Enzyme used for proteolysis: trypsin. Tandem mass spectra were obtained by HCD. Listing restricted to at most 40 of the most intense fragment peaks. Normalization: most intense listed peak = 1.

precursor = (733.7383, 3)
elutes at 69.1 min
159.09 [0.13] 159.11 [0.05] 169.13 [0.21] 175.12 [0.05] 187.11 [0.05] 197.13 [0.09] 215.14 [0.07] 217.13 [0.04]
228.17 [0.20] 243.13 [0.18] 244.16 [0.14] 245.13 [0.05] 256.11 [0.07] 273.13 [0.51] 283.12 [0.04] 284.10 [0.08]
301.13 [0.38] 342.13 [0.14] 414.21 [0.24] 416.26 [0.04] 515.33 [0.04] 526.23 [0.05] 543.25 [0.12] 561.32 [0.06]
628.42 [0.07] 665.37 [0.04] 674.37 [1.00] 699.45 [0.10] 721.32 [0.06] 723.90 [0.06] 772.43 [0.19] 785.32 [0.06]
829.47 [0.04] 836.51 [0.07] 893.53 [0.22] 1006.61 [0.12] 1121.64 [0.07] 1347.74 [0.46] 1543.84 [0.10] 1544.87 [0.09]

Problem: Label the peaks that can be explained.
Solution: imm. W at 159.09, int PV-CO at 169.13, y1 at 175.12, int PV at 197.13, int IE-CO at 215.14, int IE at 243.13, a2 at 273.13, b2-H2O at 283.12, b2-NH3 at 284.10, b2 at 301.13, int PED at 342.13, b3 at 414.21, y3 at 416.26, y4 at 515.33, b4-NH3 at 526.23, b4 at 543.25, y10²⁺ at 561.32, y5 at 628.42, y12-H2O²⁺ at 665.37, y12²⁺ at 674.37, y6 at 699.45, y13²⁺ at 723.90, y14²⁺ at 772.43, y7 at 836.51, y8 at 893.53, y9 at 1006.61, y10 at 1121.64, y12 at 1347.74, y14 at 1543.84

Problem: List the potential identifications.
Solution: {"NWIEIPVPEDIGHALVQIR": "confident"}

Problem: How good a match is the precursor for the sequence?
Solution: Theory gives m/z 733.7355; the error is then +3.8 ppm.

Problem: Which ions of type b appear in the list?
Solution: b2, b3 and b4.